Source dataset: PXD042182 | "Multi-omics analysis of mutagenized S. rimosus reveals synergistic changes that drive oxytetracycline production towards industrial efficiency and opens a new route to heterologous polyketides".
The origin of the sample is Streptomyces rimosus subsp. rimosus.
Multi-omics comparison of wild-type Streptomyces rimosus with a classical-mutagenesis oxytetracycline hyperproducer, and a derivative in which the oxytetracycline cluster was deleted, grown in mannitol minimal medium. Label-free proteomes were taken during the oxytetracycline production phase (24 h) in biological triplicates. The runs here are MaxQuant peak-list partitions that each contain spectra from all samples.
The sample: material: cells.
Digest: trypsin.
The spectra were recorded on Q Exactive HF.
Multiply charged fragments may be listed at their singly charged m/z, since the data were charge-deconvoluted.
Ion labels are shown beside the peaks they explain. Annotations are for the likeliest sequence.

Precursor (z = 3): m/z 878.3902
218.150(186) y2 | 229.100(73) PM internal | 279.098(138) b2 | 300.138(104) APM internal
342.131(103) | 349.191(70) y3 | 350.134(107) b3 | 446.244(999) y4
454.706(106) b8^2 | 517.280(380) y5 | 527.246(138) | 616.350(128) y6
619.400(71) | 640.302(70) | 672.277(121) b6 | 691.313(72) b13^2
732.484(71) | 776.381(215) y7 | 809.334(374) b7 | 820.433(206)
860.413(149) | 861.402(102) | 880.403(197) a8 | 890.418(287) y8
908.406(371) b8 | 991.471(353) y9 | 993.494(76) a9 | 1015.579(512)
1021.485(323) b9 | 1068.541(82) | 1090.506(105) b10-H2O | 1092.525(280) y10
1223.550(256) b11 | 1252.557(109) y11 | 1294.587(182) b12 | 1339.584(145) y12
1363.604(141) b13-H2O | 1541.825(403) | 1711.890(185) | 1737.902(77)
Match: YDAANHHVISN(deam)ASC(cam)TTNC(cam)VAPMAK
Chance of being right: 0.98
Molecular formula: C108H169N33O38S3
Theoretical neutral mass: 2632.1468 Da
Explained intensity: 73%
Bonds covered: 18 of 23
From protein: Glyceraldehyde-3-phosphate dehydrogenase 2 (gap2, A0ABY3Z951)
Position in protein: 140-163
Taxon: Streptomyces rimosus
Observed mass: 2632.149 Da